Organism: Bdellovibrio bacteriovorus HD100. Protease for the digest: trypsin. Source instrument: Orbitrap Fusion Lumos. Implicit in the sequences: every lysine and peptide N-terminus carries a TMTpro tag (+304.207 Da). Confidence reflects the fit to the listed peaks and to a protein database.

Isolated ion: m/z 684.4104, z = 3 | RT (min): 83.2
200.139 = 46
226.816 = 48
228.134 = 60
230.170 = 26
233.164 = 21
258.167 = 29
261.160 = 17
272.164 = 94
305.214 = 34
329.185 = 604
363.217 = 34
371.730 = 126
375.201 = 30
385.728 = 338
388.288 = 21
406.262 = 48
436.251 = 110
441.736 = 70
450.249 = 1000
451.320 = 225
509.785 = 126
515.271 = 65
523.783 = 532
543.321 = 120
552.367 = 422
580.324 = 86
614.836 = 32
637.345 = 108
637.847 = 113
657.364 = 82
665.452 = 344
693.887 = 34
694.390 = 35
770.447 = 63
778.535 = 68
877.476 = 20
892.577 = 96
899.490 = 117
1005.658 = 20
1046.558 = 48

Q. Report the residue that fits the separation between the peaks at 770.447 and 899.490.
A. The gap comes to 129.043. The residue that fits is glutamate (E), residue mass 129.043.

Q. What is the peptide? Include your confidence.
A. THNLEFINILTK [high, 99%]

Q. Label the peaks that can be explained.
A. 450.249 b5^2, 329.185 b3^2, 523.783 b6^2, 552.367 y2, 665.452 y3, 385.728 b4^2, 451.320 y1, 543.321 b2, 899.490 b5, 637.847 b8^2 iso1, 637.345 b8^2, 892.577 y5, 272.164 b2^2, 580.324 b7^2, 657.364 b3, 441.736 b5-NH3^2, 778.535 y4, 515.271 b6-NH3^2, 770.447 b4, 228.134 int(NL), 406.262 b1, 1046.558 b6, 200.139 int(NL-CO), 694.390 b9^2 iso1, 693.887 b9^2, 305.214 tag ion, 375.201 int(FIN), 233.164 int(FI-CO), 1005.658 y6, 261.160 int(FI)

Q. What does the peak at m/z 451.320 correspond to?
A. The m/z 451.320 peak is y1, meaning the last residue (K), charge 1+.

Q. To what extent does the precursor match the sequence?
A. m/z (calc) = 684.4097; error = +1.1 ppm.